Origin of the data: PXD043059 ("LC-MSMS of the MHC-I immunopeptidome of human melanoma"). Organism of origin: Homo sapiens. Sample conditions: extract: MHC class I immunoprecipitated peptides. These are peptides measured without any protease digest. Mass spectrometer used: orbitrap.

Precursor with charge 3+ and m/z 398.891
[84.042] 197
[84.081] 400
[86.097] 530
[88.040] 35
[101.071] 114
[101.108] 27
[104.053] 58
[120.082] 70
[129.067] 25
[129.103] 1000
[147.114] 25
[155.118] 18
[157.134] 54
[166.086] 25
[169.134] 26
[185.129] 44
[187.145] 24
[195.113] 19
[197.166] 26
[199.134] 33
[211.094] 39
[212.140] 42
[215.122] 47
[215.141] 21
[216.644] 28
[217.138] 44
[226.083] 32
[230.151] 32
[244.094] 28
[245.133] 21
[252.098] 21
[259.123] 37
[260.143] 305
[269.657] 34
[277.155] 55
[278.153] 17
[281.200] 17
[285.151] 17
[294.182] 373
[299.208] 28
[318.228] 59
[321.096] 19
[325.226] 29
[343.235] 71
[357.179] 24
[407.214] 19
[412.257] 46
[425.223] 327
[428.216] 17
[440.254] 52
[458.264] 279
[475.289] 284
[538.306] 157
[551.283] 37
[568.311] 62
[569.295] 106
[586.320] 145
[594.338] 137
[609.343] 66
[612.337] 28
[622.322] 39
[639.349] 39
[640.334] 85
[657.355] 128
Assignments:
84.081  Imm-K-NH3
86.097  Imm-L/I
88.040  Imm-D
101.071  Imm-Q
101.108  a(1)
104.053  Imm-M
120.082  Imm-F
157.134  int(AI-CO)
166.086  y(1)
185.129  int(AI)
187.145  int(TL-CO)
212.140  b(2)-H2O
215.141  int(TL)
217.138  int(IM-CO)
230.151  b(2)
244.094  int(DQ)
245.133  int(IM)
260.143  int(MK)
269.657  y(4)++
277.155  y(2)-NH3
285.151  b(5)-NH3++
294.182  y(2)
325.226  b(3)-H2O
343.235  b(3)
357.179  int(LDQ)
407.214  y(3)-H2O
425.223  y(3)
428.216  int(LDQA)
440.254  b(4)-H2O
458.264  b(4)
538.306  y(4)
568.311  b(5)-H2O
569.295  b(5)-NH3
586.320  b(5)
609.343  y(5)
639.349  b(6)-H2O
640.334  b(6)-NH3
657.355  b(6)
Proposed peptide: KTLDQAIMKF
Confidence in the match: 99%
Chemical formula: C54H91N13O15S | Share of listed intensity explained: 63% | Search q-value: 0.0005 | Taxon: Homo sapiens | Order taken from the database: K1-T2